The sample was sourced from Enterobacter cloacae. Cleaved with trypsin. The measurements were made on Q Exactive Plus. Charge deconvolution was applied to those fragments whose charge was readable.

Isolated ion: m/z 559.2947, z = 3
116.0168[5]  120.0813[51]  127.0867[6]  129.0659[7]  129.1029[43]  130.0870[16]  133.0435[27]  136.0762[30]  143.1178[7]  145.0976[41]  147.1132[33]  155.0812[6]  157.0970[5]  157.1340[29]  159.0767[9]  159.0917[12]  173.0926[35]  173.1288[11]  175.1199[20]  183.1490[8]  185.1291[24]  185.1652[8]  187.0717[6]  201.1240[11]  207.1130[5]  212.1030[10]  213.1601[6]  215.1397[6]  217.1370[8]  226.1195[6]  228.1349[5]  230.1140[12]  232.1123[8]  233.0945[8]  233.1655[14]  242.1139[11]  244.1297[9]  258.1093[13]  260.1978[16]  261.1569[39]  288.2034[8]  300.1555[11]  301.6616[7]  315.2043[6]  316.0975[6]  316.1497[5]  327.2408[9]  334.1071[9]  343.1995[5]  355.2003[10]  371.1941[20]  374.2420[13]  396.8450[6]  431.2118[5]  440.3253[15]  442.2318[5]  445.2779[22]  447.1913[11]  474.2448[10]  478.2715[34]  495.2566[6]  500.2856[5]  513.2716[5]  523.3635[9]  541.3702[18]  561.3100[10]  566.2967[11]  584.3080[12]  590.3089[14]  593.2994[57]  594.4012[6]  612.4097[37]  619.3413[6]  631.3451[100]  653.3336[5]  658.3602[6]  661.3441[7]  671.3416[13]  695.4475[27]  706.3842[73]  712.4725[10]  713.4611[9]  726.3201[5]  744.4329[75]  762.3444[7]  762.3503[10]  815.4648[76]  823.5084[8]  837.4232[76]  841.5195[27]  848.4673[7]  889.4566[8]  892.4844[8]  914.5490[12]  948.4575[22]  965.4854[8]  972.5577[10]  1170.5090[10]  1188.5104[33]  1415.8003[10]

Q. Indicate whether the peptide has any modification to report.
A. Yes, report carbamidomethylation on C8.

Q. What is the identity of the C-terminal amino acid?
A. Lysine, written K.

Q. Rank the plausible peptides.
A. TASITGAC[+57.0215]VALADALNK
Confidence: 0.99

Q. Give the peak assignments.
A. 147.1132 [y1], 261.1569 [y2], 374.2420 [y3], 445.2779 [y4], 631.3451 [y6], 744.4329 [y7], 815.4648 [y8], 173.0926 [b2], 762.3444 [b8], 129.1029 [y1-H2O], 130.0870 [y1-NH3], 244.1297 [y2-NH3], 593.2994 [y12-NH3++], 155.0812 [b2-H2O], 242.1139 [b3-H2O], 355.2003 [b4-H2O], 513.2716 [b6-H2O], 584.3080 [b7-H2O], 145.0976 [a2], 212.1030 [int. TGA-H2O], 230.1140 [int. TGA], 258.1093 [int. ADA], 300.1555 [int. LAD], 343.1995 [int. ITGA], 371.1941 [int. ALAD], 133.0435 [imm(C(cam))]